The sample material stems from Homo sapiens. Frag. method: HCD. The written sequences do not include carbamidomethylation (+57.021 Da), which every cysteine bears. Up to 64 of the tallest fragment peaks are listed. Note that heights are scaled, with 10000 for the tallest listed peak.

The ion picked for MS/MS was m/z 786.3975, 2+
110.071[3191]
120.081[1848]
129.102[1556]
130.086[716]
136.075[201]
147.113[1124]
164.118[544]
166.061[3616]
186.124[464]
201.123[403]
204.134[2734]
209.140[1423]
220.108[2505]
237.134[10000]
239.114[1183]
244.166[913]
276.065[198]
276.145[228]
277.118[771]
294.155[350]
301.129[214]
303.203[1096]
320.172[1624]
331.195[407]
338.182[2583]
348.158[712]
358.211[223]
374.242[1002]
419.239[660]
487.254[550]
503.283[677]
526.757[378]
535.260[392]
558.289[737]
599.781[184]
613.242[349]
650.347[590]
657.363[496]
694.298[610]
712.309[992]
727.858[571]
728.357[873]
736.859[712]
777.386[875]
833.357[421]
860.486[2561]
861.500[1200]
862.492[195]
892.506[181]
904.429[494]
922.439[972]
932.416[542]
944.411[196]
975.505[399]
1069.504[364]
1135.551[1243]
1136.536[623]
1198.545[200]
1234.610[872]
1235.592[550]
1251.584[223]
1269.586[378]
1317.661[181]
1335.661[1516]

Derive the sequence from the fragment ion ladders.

Precursor m/z = 786.3975, charge = 2+, neutral mass = 1570.780 Da.

Series: y; read from: C-terminus; start: water plus a proton (19.018):
y1 147.113: +128.095 = K
y2 204.134: +57.021 = G
y3 303.203: +99.069 = V
y4 374.242: +71.039 = A
y5 503.283: +129.041 = E
y6 650.347: +147.064 = F
y8 860.486: +210.139 = possibly L/I + P
y9 975.505: +115.019 = D
y10 1135.551: +160.046 = C(+57.02)
y11 1234.610: +99.059 = V
y12 1335.661: +101.051 = T
Gap between the last y ion and the whole peptide (MH+): 236.13 = possibly H + V

The b-ion series, read from the N-terminus, with a start of 1.007 (one proton):
b2 237.134: +236.127 = possibly H + V
b3 338.182: +101.048 = T
b(n) 712.309: +374.127 = an unresolved gap
b(n) 922.439: +210.130 = possibly L/I + P
b(n) 1069.504: +147.065 = F
b(n) 1198.545: +129.041 = E
b(n) 1269.586: +71.041 = A
Subtract the last b ion from the whole peptide (MH+, less water): 284.19 = possibly K + R

Reading, N- to C-terminus: {236.127}TVCD{210.130}FEAVGK (unresolved stretches are given as masses).

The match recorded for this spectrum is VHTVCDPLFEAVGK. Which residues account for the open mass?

236.127: VH, 236.127 by calculation
210.130: PL, 210.137 by calculation
The peptide's calculated mass is 1570.781 Da.

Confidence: 99%
Peak identities: b2 (237.134), immonium H (110.071), y2 (204.134), b3 (338.182), y8 (860.486), immonium F (120.081), b3-H2O (320.172), y1-H2O (129.102), y12 (1335.661), a2 (209.140), y10 (1135.551), int HT (239.114), y1 (147.113), y3 (303.203), y4 (374.242), b6 (712.309), b8 (922.439), p-H2O++ (777.386), y13-NH3++ (728.357), y11 (1234.610), int FE (277.118), int PLFEA (558.289), y1-NH3 (130.086), y13++ (736.859), y5 (503.283), b4-H2O (419.239), b6-H2O (694.298), y6 (650.347), y13-H2O++ (727.858), int PLFE (487.254), int PLFEAV (657.363), b8-H2O (904.429), y2-H2O (186.124), int TV (201.123), y9 (975.505), b9++ (535.260), b11 (1269.586), b9 (1069.504), int PLF (358.211), b11-H2O (1251.584), b10 (1198.545), int CD (276.065), b10++ (599.781), y12-H2O (1317.661)